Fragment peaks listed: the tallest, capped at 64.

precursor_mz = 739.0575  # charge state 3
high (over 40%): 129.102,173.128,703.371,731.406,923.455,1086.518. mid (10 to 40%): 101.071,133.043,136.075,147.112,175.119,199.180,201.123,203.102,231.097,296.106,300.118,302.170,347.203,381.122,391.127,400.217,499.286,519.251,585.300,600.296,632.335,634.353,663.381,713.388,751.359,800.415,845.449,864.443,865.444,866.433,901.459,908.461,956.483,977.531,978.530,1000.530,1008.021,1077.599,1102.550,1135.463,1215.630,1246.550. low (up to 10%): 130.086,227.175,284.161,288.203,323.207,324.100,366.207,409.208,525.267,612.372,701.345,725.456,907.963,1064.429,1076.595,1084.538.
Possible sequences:
1. TVTVKEDQVLQ[Deamidated]QNPPKFDK | favoured, 80%
2. TVTVKEDQVLQQ[Deamidated]NPPKFDK | outside chance, 15%
Same sequence; the site is what is uncertain.
Protein: Myosin-6 (MYH6, P13533) | Residues: 68-86
Marked peaks (best match):
m/z 147.112: y1
m/z 409.208: y3
m/z 634.353: y5
m/z 731.406: y6
m/z 366.207: y6++
m/z 845.449: y7
m/z 1102.550: y9
m/z 1215.630: y10
m/z 907.963: y15++
m/z 1008.021: y17++
m/z 201.123: b2
m/z 302.170: b3
m/z 901.459: b8
m/z 1000.530: b9
m/z 129.102: y1-H2O
m/z 130.086: y1-NH3
m/z 956.483: y8-NH3
m/z 1084.538: y9-H2O
m/z 284.161: b3-H2O
m/z 173.128: a2
m/z 323.207: internal-PPK
m/z 585.300: internal-PPKFD
m/z 101.071: imm. Q
m/z 908.461: y15++ iso1

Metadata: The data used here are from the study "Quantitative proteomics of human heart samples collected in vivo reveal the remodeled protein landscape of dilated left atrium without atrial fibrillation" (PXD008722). Source species: Homo sapiens. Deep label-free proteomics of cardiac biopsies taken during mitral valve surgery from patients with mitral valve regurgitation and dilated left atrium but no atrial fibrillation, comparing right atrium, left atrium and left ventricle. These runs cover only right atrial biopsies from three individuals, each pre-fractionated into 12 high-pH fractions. Recorded for this sample: material: right atrium biopsy; clinical group: mitral valve regurgitation; fraction: 1. The proteins had been digested by trypsin. Spectra were recorded on Q Exactive using HCD fragmentation.